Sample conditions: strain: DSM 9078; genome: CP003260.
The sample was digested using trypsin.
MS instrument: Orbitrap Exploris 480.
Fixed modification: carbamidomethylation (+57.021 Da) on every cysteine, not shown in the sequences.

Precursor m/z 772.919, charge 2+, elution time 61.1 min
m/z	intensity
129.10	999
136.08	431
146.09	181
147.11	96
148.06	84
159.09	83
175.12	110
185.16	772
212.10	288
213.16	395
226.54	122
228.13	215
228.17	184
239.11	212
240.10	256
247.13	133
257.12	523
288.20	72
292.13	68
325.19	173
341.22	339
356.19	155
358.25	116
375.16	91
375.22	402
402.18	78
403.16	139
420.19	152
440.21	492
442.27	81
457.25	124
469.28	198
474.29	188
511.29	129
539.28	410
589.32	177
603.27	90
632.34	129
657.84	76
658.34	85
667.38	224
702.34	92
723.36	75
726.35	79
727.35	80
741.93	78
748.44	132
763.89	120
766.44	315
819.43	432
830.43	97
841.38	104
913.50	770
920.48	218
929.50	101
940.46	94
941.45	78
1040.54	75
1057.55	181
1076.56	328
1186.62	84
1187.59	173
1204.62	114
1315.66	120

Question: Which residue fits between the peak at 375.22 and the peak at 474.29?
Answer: Taking the difference yields 99.07, in agreement with valine (V), residue mass 99.07.

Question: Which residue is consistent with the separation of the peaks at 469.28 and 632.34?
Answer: They sit 163.06 apart, and that matches tyrosine (Y) (residue mass 163.06).

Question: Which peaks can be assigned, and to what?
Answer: 148.06 y1 +E, 247.13 y2 +V, 375.22 y3 +K, 474.29 y4 +V, 589.32 y5 +D, 913.50 y8 +PNI, 457.25 y8(2+), 1076.56 y9 +Y, 1204.62 y10 +Q, 213.16 b2 +IV, 341.22 b3 +Q, 469.28 b4 +Q, 632.34 b5 +Y, 1186.62 y10-H2O, 1187.59 y10-NH3, 1315.66 y11-NH3, 657.84 y11-H2O(2+), 185.16 a2, 325.19 internal PNI, 356.19 internal VQQ, 375.16 internal YPN, 420.19 internal QQY, 440.21 internal PNID, 539.28 internal PNIDV, 667.38 internal PNIDVK, 136.08 Y immonium, 658.34 y11-H2O(2+) M+1

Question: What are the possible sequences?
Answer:
  IVQQYPNIDVKVE (0.99)

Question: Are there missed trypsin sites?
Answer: The sequence shows 1: after K11.

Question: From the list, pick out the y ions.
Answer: y1, y2, y3, y4, y5, y8, y9 and y10.

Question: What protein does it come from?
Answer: Thioredoxin reductase (Ferpe_0971, H9UC38), residues 74 to 86.

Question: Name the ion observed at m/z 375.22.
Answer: You are looking at y3 at m/z 375.22, which corresponds to the last 3 residues (KVE), charge 1+.